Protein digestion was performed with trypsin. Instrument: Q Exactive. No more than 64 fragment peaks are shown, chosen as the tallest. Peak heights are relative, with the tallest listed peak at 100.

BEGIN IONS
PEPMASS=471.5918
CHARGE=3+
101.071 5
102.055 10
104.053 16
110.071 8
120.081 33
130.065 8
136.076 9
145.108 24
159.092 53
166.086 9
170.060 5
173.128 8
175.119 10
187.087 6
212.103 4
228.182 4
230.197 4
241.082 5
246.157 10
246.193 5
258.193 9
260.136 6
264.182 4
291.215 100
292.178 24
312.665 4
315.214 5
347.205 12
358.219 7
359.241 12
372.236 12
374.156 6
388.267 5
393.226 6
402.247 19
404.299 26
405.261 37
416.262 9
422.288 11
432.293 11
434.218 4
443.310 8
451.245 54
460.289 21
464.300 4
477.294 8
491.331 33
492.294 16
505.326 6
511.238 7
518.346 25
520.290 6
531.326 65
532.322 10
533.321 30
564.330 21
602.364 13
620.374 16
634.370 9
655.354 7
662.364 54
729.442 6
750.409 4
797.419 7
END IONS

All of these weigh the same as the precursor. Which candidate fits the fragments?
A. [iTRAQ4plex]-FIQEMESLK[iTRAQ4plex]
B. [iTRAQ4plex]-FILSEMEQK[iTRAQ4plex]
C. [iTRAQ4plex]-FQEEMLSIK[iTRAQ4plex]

The answer is A. Matched ions (b and y): 8 for A, 4 for B and 4 for C.

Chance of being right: 0.99
Annotation: 101.07 (Imm-Q) | 102.06 (Imm-E) | 104.05 (Imm-M) | 120.08 (Imm-F) | 145.11 (whole tag) | 264.18 (a1) | 291.22 (y1) | 292.18 (b1) | 404.30 (y2) | 405.26 (b2) | 491.33 (y3) | 505.33 (a3) | 533.32 (b3) | 602.36 (y4-H2O) | 620.37 (y4) | 634.37 (a4) | 662.36 (b4)